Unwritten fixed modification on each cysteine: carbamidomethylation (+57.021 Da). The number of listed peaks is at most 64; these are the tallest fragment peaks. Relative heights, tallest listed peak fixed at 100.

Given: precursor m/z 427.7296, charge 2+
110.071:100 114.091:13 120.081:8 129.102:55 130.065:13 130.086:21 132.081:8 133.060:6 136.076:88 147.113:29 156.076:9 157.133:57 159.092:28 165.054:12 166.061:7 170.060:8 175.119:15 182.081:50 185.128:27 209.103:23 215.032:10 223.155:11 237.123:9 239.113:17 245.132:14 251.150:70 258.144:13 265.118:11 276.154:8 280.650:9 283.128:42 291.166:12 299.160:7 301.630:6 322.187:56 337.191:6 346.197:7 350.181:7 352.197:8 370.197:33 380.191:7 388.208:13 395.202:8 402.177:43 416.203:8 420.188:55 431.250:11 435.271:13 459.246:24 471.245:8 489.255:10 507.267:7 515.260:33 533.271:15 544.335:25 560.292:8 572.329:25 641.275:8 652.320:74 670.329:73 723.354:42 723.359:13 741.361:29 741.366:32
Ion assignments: y1 +Y = 182.081; y2 +T = 283.128; y3 +H = 420.188; y4 +L = 533.271; y5 +H = 670.329; y6 +A = 741.366; b2 +IA = 185.128; b3 +H = 322.187; b4 +L = 435.271; b5 +H = 572.329; b6^2 +T = 337.191; y2-18 = 265.118; y3-18 = 402.177; y4-18 = 515.260; y5-18 = 652.320; y6-18 = 723.359; a2 = 157.133; a5 = 544.335; internal AH = 209.103; internal HL-28 = 223.155; internal HT = 239.113; internal HL = 251.150; internal LHT = 352.197; internal HLH = 388.208; internal AHLH = 459.246; internal HLHT = 489.255; imm. H = 110.071; imm. Y = 136.076
Match: IAHLHTY
Estimated confidence: very high
Other candidates: none found
Molecular formula: C40H59N11O10 | Calculated mass: 853.4446 Da | Intensity explained: 67% | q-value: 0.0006 | From protein: Fetuin-B (fetub.L, A0A1L8GA27) | Location: 129-135 | Species: Xenopus laevis | Precursor neutral mass: 853.445 Da | Specificity: one end was not made by the enzyme

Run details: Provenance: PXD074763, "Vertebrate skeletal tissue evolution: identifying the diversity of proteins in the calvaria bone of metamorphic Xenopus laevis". Derived from Xenopus laevis. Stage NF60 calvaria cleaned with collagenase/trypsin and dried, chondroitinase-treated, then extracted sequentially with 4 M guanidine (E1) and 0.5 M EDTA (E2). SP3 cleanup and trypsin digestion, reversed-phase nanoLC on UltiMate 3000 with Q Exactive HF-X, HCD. Sample details: material: calvaria bone (frontoparietal); time: stage NF60 (metamorphic tadpole). Cleavage enzyme: trypsin. The experiment used Q Exactive HF-X as its mass spectrometer. The software merged each recognised isotope cluster into one peak at charge 1.